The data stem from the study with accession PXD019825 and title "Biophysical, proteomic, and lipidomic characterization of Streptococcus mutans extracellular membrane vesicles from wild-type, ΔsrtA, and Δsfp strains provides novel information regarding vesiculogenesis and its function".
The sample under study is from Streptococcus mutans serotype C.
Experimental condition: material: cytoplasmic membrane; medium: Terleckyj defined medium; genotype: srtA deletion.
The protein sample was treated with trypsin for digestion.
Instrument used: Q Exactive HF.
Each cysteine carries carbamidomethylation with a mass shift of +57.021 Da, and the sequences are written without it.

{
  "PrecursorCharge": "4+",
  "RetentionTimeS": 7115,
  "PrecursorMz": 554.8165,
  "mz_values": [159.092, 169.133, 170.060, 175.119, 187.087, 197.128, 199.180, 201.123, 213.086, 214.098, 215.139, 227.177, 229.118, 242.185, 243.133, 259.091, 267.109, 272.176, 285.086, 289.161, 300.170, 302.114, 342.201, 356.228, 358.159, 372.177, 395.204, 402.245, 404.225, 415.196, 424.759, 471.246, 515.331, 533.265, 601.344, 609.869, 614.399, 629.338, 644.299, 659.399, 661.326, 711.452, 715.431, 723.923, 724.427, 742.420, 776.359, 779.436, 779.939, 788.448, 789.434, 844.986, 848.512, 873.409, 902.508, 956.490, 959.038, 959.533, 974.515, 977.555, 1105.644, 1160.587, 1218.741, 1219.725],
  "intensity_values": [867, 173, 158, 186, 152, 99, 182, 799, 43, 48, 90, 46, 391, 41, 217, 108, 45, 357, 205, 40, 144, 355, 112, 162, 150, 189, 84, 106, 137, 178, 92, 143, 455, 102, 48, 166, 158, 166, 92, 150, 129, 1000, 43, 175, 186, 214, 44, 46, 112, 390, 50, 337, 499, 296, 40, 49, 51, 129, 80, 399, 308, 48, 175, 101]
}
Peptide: IWDILEEVIKEHPVLLNR
P(correct): 0.99
Bond coverage: 16 of 17
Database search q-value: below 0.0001
Precursor neutral mass: 2215.237 Da
Peak assignments:
imm W	159.092
internal PV-CO	169.133
y1	175.119
internal PV	197.128
internal IL-CO	199.180
internal DI-CO	201.123
internal LE-CO	215.139
internal IL	227.177
internal DI	229.118
internal IK	242.185
internal LE	243.133
internal EE	259.091
internal EH	267.109
a2	272.176
y2	289.161
b2	300.170
internal WD	302.114
internal DIL	342.201
y6 2+	356.228
internal EEV	358.159
internal LEE	372.177
internal KEH	395.204
y3	402.245
b3	415.196
y7 2+	424.759
internal DILE	471.246
y4	515.331
y10 2+	609.869
y5	614.399
y11 2+	659.399
y6	711.452
y12 2+	723.923
y12 2+ isotope	724.427
y13-H2O 2+	779.436
y13-NH3 2+	779.939
y13 2+	788.448
y14 2+	844.986
y7	848.512
y16 2+	959.038
y8-H2O	959.533
y8	977.555
y9	1105.644
y10	1218.741